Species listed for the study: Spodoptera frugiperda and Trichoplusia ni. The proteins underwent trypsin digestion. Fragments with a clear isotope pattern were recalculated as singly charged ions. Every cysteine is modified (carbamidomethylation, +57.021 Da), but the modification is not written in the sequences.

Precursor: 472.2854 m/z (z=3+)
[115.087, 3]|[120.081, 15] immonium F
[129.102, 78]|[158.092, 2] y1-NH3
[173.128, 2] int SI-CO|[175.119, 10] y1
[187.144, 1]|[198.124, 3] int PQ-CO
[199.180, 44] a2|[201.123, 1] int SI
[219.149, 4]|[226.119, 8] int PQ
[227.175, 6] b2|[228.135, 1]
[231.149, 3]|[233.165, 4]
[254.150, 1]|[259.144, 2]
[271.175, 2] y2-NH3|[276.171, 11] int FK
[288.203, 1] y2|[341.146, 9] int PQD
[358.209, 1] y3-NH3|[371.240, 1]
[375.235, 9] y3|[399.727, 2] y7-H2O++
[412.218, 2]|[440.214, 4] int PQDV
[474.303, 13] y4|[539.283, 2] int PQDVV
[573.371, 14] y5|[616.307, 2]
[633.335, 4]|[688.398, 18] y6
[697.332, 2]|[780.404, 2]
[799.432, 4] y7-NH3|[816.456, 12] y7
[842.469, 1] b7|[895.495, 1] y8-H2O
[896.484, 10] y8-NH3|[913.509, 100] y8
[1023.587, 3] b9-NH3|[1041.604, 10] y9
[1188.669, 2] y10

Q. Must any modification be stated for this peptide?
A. Modifications to report: none.

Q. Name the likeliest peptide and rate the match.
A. LIFKPQDVVSIR 99%

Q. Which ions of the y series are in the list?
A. y1, y2, y3, y4, y5, y6, y7, y8, y9 and y10.